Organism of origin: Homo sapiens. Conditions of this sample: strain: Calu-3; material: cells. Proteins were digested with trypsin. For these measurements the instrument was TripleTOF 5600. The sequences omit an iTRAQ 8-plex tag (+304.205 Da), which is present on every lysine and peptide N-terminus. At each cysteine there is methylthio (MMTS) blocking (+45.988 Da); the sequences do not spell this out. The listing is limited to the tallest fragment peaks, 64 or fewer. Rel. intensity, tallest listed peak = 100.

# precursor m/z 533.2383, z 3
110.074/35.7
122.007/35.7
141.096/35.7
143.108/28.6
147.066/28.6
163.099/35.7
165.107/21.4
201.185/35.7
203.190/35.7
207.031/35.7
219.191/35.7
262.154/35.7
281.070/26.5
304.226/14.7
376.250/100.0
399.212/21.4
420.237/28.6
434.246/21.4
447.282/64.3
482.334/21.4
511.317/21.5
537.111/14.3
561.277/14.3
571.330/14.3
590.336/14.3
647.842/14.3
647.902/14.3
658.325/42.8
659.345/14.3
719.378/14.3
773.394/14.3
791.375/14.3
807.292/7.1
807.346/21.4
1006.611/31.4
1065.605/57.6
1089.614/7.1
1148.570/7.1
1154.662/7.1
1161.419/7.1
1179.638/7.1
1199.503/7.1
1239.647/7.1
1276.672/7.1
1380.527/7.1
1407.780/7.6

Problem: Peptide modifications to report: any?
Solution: None.

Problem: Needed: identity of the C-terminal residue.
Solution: Arginine, i.e. R.

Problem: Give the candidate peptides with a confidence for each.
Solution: AAGDGDCGTTHSR
Match probability: 99%

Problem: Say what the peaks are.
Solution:
262.154 y2 +SR
399.212 y3 +H
658.325 y6 +GTT
376.250 b1 +A
447.282 b2 +A
791.375 b6
1199.503 b10
110.074 H immonium

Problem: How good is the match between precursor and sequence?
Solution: Computed m/z 533.2382, giving +0.2 ppm error.

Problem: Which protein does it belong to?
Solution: Triokinase/FMN cyclase (TKFC, Q3LXA3), residues 398 to 410.